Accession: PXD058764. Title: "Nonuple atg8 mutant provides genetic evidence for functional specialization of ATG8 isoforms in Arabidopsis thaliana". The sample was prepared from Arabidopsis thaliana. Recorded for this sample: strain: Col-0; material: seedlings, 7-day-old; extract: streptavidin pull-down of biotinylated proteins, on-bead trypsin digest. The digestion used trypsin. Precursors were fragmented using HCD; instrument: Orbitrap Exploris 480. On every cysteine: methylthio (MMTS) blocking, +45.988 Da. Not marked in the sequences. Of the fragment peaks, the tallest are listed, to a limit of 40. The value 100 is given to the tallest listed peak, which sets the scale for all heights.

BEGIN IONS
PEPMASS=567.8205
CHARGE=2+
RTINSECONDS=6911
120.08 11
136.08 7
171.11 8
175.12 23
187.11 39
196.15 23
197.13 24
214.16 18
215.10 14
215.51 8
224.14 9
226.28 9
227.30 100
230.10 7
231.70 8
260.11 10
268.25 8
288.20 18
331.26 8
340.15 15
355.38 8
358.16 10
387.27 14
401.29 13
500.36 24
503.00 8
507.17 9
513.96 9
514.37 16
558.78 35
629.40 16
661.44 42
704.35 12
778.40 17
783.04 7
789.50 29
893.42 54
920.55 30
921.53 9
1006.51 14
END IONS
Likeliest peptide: DVMQFLLIR (0.99)
Mods: none | Chemical formula: C52H87N13O13S | Calculated monoisotopic mass: 1133.6267 Da | Intensity explained: 32% | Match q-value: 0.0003 | Observed mass: 1133.626 Da
Annotation: 120.08 = imm F, 175.12 = y1, 187.11 = a2, 215.10 = b2, 288.20 = y2, 401.29 = y3, 514.37 = y4, 661.44 = y5, 789.50 = y6, 920.55 = y7